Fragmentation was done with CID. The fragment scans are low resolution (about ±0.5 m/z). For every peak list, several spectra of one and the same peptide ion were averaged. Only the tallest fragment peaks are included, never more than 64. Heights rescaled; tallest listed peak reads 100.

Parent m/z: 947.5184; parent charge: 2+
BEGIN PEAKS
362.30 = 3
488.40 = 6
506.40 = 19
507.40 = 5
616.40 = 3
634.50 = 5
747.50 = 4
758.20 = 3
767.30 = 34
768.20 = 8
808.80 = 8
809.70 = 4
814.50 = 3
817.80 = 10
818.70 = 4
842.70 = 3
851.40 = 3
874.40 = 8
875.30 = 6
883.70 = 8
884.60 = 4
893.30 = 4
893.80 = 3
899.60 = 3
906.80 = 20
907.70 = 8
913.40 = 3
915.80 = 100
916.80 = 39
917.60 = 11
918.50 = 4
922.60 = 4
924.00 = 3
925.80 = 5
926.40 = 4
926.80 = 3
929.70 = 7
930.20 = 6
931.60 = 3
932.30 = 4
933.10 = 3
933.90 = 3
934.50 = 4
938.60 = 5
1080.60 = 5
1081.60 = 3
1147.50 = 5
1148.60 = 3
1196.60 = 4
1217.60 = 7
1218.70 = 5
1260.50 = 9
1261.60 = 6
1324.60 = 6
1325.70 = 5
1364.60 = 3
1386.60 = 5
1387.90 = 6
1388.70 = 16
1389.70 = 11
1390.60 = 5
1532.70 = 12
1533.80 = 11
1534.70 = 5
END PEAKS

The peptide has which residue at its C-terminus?
Lysine, symbol K.

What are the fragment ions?
y13 2+: 767.30
y4: 506.40
b12: 1388.70
y13: 1532.70
b12 isotope: 1389.70
y13 isotope: 1533.80
y14 2+: 817.80
b11: 1260.50
b15 2+ or y15 2+: 874.40
y10: 1217.60
b11 isotope: 1261.60
y10 isotope: 1218.70
y9: 1080.60
b10: 1147.50
y4 isotope: 507.40
parent-H2O 2+: 938.60
y5: 634.50
y6: 747.50
b10 isotope: 1148.60
b7: 814.50
y5-H2O: 616.40
y11: 1364.60
y9 isotope: 1081.60
b3: 362.30

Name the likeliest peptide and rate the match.
  M[Oxidation]LTPAFHYGILKPYVK (prob. 99%)

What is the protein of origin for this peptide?
Cytochrome P450 4A14 (Cyp4a14, P20817), residues 142 to 157.

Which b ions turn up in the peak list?
b3, b7, b10, b11 and b12.

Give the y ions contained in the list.
y4, y5, y6, y9, y10, y11, y13 and y14.

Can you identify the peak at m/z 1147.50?
The annotation at m/z 1147.50 is b10, which stands for the first 10 residues (MLTPAFHYGI), charge 1+.